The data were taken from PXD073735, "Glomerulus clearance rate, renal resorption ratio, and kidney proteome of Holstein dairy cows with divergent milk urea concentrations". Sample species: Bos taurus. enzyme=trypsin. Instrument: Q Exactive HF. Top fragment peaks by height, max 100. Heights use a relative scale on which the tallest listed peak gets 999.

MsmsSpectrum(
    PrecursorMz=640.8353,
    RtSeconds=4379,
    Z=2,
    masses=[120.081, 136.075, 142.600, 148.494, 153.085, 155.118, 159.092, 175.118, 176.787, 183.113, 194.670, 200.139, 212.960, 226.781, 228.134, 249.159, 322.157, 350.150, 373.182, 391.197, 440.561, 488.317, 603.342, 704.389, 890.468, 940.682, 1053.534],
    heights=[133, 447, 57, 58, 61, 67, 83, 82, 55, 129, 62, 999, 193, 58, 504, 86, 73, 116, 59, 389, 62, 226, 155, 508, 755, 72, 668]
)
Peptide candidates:
- NLYWTDISLR | 0.99
Molecular formula: C59H89N15O17; Calculated mass: 1279.6561 Da; Precursor error: -0.0 ppm; Protein match: Low-density lipoprotein receptor-related protein 2 (LRP2, F1N6H1); Residues: 1522-1531; Taxon: Bos taurus
Assignments: a(2) at 200.139, y(7) at 890.468, y(8) at 1053.534, y(6) at 704.389, b(2) at 228.134, Imm-Y at 136.075, b(3) at 391.197, y(4) at 488.317, y(5) at 603.342, internal YW at 350.150, Imm-W at 159.092, y(1) at 175.118, b(3)-H2O at 373.182